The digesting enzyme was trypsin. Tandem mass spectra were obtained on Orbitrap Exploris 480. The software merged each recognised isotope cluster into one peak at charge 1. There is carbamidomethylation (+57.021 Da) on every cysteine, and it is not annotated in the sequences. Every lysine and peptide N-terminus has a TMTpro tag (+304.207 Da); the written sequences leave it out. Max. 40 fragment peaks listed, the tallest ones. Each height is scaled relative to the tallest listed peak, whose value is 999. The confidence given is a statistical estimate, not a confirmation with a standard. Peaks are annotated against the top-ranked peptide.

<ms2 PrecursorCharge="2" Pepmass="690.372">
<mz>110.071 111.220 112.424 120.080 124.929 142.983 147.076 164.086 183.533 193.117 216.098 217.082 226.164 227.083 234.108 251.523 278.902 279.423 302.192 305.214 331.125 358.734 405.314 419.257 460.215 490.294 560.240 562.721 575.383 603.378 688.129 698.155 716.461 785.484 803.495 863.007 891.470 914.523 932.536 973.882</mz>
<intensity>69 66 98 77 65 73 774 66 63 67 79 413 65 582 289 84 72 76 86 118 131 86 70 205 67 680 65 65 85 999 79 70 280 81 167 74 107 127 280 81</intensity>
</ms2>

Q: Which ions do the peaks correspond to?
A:
  147.076 y1 +Q
  234.108 y2 +S
  419.257 b1 +N
  490.294 b2 +A
  603.378 b3 +I
  716.461 b4 +L
  803.495 b5 +S
  932.536 b6 +E
  216.098 y2-H2O
  217.082 y2-NH3
  331.125 y3-H2O
  785.484 b5-H2O
  914.523 b6-H2O
  575.383 a3
  305.214 intact tag

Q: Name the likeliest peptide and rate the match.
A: NAILSEVDSQ (99%)